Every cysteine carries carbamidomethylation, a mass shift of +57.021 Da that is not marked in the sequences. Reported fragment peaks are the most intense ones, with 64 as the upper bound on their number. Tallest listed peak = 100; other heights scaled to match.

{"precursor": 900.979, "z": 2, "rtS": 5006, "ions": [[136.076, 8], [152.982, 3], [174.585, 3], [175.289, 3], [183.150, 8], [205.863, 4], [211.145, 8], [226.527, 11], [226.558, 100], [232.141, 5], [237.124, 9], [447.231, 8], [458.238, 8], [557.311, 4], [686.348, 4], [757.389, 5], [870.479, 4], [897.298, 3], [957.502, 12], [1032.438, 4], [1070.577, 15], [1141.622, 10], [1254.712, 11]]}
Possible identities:
#1 AMGSTVLALSIAEVPEGR (confident)
Modifications: none
Molecular formula: C77H133N21O26S
Monoisotopic mass: 1799.9451 Da
Share of listed intensity explained: 31%
Neutral mass: 1799.943 Da
Order taken from the database: A1-V6, P15-E16, G17-R18
Peak identities: y2+ at 232.141, y4+ at 458.238, y5+ at 557.311, y6+ at 686.348, y7+ at 757.389, y8+ at 870.479, y9+ at 957.502, y10+ at 1070.577, y11+ at 1141.622, y12+ at 1254.712

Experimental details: The biological material was derived from Fomitopsis pinicola. Proteolysis: trypsin. Instrument = Orbitrap Exploris 480.